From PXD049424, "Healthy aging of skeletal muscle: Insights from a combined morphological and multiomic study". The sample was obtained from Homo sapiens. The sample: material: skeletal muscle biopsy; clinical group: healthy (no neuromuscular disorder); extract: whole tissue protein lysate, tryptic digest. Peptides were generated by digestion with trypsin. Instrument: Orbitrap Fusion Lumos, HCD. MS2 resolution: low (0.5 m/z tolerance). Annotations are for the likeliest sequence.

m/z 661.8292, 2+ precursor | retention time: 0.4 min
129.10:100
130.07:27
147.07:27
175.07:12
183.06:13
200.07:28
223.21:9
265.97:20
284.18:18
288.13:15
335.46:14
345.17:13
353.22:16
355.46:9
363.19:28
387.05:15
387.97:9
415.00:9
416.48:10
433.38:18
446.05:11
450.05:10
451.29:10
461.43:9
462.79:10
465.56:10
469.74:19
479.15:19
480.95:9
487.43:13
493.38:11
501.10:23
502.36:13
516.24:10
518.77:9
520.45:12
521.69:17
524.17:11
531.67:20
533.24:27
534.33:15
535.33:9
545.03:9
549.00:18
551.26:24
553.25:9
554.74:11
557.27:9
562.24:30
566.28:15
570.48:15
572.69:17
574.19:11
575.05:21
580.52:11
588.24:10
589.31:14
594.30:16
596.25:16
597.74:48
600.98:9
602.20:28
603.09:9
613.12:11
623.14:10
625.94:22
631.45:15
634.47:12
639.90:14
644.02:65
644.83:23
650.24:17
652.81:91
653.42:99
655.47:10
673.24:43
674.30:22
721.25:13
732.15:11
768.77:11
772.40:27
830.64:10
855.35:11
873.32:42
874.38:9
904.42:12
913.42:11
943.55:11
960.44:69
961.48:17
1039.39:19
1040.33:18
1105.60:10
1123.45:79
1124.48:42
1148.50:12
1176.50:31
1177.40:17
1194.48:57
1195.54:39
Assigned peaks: 147.07 (y1); 284.18 (y2); 387.05 (y3); 501.10 (y4); 602.20 (y5); 673.24 (y6); 772.40 (y7); 873.32 (y8); 960.44 (y9); 1123.45 (y10); 562.24 (y10++); 1194.48 (y11); 597.74 (y11++); 200.07 (b2); 363.19 (b3); 450.05 (b4); 551.26 (b5); 650.24 (b6); 721.25 (b7); 1039.39 (b10); 1176.50 (b11); 129.10 (y1-H2O); 855.35 (y8-H2O); 183.06 (b2-NH3); 345.17 (b3-H2O); 533.24 (b5-H2O); 652.81 (p-H2O++); 603.09 (y5 isotope); 674.30 (y6 isotope); 874.38 (y8 isotope); 961.48 (y9 isotope); 1124.48 (y10 isotope); 1177.40 (b11 isotope); 1195.54 (y11 isotope)
Likeliest peptide: KAYSTVATNCHK (very strong)
PTMs: none
Chemical formula: C56H91N17O18S
Share of listed intensity explained: 52%
From protein: Titin (TTN, Q8WZ42)